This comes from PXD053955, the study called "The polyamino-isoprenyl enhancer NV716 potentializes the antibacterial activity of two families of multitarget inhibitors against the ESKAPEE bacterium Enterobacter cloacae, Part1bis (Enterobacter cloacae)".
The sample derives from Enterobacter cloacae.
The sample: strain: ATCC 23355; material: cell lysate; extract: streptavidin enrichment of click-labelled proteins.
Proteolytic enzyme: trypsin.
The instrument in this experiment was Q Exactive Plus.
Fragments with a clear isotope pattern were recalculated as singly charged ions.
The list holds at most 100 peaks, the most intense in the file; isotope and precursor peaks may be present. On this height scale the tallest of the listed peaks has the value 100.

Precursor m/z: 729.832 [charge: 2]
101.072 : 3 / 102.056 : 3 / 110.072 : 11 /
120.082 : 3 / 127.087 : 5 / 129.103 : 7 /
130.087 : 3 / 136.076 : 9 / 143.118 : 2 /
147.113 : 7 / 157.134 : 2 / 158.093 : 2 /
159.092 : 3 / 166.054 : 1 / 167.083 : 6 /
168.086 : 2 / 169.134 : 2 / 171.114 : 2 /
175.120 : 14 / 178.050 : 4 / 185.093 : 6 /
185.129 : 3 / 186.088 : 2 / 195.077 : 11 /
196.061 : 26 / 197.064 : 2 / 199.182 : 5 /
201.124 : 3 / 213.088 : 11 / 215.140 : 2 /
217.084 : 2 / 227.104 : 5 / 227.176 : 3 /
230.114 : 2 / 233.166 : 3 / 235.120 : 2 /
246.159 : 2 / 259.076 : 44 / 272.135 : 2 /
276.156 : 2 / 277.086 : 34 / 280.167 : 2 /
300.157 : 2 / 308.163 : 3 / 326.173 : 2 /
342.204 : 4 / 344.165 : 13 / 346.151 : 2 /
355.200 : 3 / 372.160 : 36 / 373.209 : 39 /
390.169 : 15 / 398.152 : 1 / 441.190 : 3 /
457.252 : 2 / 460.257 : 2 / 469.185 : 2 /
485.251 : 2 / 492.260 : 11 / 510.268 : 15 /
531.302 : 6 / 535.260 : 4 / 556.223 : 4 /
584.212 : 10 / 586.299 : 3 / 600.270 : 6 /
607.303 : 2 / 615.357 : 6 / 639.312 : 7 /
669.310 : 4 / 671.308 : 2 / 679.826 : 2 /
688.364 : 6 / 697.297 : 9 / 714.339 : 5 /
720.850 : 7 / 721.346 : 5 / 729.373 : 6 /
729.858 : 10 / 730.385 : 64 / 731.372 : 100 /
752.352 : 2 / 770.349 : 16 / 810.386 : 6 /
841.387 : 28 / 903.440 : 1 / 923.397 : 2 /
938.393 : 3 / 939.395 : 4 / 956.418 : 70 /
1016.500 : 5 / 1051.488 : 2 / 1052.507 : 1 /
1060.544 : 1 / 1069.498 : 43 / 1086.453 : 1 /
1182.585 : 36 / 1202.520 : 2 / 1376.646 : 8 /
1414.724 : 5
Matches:
1. EM[Oxidation]LLDAMEHPEK [almost certain]
PTMs: oxidation on M2
Formula: C61H99N15O22S2
Explained intensity: 53%
Cleavages seen: 10 of 11
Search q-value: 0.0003
Order taken from the database: E1-M2
Annotation:
956.418 → y8
259.076 → b2-H2O
1069.498 → y9
373.209 → y3
1182.585 → y10
372.160 → b3-H2O
277.086 → b2
841.387 → y7
770.349 → y6
390.169 → b3
510.268 → y4
213.088 → b2-CH4SO
492.260 → y4-H2O
110.072 → Imm-H
129.103 → y1-H2O
147.113 → y1
639.312 → y5
600.270 → b5-H2O
199.182 → LL-CO internal
227.104 → PE internal
535.260 → y9²⁺
342.204 → LLD internal
939.395 → y8-NH3
102.056 → a1
227.176 → LL internal
130.087 → y1-NH3
355.200 → y3-H2O
235.120 → HP internal
469.185 → AMEH internal
276.156 → y2
671.308 → b6-H2O
300.157 → LDA internal
326.173 → b3-CH4SO
1051.488 → y9-H2O
398.152 → MEH internal
1086.453 → b9